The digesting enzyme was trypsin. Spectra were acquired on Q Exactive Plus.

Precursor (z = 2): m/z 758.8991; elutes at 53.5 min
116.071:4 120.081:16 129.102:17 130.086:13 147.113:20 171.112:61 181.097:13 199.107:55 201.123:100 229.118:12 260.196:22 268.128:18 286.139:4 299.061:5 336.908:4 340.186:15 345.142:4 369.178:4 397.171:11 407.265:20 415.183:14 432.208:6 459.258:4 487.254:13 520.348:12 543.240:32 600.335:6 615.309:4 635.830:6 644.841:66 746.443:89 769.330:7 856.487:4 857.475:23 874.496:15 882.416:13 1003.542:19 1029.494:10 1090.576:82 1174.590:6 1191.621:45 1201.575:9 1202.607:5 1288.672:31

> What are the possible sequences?
DIPTSEQPELFLK (99%)

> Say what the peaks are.
120.08 imm. F
129.10 y1-H2O
130.09 y1-NH3
147.11 y1
171.11 int PT-CO
181.10 int PT-H2O
199.11 int PT
201.12 a2
229.12 b2
260.20 y2
268.13 int PTS-H2O
286.14 int PTS
340.19 int PEL
345.14 int SEQ
407.27 y3
415.18 int PTSE
487.25 int PELF
520.35 y4
543.24 int PTSEQ
600.34 int PELFL
635.83 y11-H2O²⁺
644.84 y11²⁺
746.44 y6
856.49 y7-H2O
857.48 y7-NH3
874.50 y7
1003.54 y8
1090.58 y9
1174.59 y10-NH3
1191.62 y10
1288.67 y11